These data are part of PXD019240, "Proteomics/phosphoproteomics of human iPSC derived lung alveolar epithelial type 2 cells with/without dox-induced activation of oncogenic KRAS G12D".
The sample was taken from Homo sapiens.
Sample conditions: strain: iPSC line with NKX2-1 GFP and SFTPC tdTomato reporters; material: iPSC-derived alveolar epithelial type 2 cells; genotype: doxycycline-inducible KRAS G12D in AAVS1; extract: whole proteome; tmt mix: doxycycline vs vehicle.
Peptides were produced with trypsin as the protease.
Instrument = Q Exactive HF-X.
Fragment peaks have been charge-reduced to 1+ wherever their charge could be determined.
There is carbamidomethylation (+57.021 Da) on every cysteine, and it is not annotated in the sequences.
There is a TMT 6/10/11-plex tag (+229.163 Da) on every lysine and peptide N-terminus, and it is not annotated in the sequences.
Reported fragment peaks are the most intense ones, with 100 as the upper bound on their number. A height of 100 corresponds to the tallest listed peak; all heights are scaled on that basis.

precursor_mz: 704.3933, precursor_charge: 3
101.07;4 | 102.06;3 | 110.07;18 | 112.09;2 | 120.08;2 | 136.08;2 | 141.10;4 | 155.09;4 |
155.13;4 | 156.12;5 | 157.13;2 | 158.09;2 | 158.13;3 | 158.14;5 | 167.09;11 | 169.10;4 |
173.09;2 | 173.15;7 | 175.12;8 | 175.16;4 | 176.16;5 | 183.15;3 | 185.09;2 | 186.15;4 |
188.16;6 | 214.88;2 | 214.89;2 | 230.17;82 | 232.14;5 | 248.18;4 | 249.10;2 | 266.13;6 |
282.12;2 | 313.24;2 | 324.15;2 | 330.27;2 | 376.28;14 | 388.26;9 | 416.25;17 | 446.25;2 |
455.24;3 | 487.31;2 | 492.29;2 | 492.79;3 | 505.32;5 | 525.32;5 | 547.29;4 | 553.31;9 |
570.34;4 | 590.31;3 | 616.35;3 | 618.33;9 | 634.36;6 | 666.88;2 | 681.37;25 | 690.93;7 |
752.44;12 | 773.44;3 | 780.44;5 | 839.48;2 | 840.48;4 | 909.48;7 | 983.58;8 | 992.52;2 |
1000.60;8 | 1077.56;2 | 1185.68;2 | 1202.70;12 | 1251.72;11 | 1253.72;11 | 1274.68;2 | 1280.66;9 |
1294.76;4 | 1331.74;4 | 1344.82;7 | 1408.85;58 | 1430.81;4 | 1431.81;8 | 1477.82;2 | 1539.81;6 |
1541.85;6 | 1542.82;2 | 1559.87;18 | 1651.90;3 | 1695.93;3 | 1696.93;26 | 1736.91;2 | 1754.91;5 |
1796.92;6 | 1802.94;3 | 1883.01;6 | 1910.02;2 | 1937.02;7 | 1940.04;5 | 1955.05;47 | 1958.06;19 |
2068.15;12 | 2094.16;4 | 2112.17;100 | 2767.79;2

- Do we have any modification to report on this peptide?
  The answer is no.

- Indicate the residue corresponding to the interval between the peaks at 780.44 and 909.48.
  gap=129.04; residue=glutamate (E); residue mass=129.04

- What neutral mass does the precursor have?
  The calculation (m/z − 1.00728) × 3 returns 2110.158 Da.

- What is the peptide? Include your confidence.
  - WHQVETTPLREEK (confident)

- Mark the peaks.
  101.07 = imm Q, 102.06 = imm E, 110.07 = imm H, 112.09 = imm R-17, 230.17 = whole tag, 376.28 = y1, 388.26 = a1, 416.25 = b1, 455.24 = b5^2, 487.31 = y2-18, 492.29 = y6-17^2, 505.32 = y2, 525.32 = a2, 553.31 = b2, 616.35 = y3-18, 634.36 = y3, 681.37 = b3, 752.44 = a4, 773.44 = y4-17, 780.44 = b4, 909.48 = b5, 983.58 = y6-17, 992.52 = b6-18, 1000.60 = y6, 1202.70 = y8, 1331.74 = y9, 1430.81 = y10, 1477.82 = b10, 1541.85 = y11-17, 1695.93 = y12

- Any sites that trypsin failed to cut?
  The peptide has 1, after R10.

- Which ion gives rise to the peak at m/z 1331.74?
  The ion at m/z 1331.74 is y9, corresponding to the last 9 residues (ETTPLREEK), charge 1+.